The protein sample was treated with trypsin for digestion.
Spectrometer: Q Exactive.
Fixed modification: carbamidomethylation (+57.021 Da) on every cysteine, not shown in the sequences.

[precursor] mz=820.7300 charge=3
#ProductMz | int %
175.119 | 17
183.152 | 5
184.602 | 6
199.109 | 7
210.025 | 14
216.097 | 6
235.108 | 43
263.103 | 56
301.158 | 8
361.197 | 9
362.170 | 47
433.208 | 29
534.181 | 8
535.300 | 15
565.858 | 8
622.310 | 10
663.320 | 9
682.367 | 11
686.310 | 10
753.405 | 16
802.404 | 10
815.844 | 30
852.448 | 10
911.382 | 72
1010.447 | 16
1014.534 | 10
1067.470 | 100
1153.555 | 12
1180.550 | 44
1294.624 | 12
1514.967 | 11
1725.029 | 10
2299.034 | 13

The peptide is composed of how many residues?
It contains 21 residues.

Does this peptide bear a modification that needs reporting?
No, none to report.

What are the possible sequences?
DFVAVGTGQEYLLGVCENFWR, almost certain, 99%

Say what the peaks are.
y1 +R (175.119); y2 +W (361.197); y4 +NF (622.310); y6 +CE (911.382); y7 +V (1010.447); y8 +G (1067.470); y9 +L (1180.550); b2 +DF (263.103); b3 +V (362.170); b4 +A (433.208); a2 (235.108); GTG internal (216.097)

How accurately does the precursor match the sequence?
A theoretical m/z of 820.7266 puts the error at +4.1 ppm.

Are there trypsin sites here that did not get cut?
It has none.

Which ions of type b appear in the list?
b2, b3 and b4.

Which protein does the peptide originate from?
Proteasome subunit beta type-3 (pbs-3, Q23237), residues 134 to 154.